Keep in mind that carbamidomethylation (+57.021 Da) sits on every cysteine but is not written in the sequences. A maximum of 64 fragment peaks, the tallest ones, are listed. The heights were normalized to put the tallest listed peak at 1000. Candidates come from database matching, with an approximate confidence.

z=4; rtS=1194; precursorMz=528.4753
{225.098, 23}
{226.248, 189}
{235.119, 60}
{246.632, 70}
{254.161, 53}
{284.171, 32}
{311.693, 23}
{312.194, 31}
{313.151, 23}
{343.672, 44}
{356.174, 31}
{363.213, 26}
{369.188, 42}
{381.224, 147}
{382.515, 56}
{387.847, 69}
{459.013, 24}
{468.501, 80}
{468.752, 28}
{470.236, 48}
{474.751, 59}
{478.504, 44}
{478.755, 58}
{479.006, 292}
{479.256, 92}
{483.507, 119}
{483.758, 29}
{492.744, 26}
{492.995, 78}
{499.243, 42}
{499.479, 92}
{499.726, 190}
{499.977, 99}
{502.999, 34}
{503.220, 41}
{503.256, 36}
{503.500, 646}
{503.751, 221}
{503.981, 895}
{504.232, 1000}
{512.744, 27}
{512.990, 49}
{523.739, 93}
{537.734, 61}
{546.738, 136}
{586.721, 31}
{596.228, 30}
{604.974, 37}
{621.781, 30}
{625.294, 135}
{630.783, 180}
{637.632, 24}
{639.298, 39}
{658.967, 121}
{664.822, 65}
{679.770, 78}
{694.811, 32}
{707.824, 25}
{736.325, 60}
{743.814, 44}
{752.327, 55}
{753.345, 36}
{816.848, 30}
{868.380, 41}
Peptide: RPDTES(+79.97)AEHSPAQDEPHK - likely, 75%; else RPDTESAEHS(+79.97)PAQDEPHK - unlikely, 25%
These differ only in where the modification sits.
Neutral mass: 2109.872 Da
Fragment ions (first sequence): y4-H2O++ = 246.632, b2 = 254.161, y2 = 284.171, y5++ = 313.151, y3-H2O = 363.213, b3 = 369.188, y3 = 381.224, y10+++ = 382.515, b4 = 470.236, b9-H3PO4++ = 503.220, precursor-H3PO4++++ = 503.981, precursor-H3PO4++++ 13C = 504.232, b10-H3PO4++ = 546.738, b10-H2O++ = 586.721, y5 = 625.294, b12-H3PO4++ = 630.783, b12++ = 679.770, b13-H3PO4++ = 694.811, y13-H3PO4++ = 707.824, y6-NH3 = 736.325, b14-H3PO4++ = 752.327, y6 = 753.345, b15-H3PO4++ = 816.848, b8-H3PO4 = 868.380

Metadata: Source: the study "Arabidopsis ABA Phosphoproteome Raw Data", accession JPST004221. Organism of origin: Arabidopsis thaliana. The sample: strain: Col-0; genotype: wild type; material: root; treatment: abscisic acid (ABA); dose: 50 µM; time: 0 min; extract: phosphopeptide enrichment (HAMMOC). Proteolysis: trypsin. Instrument: Q Exactive, HCD.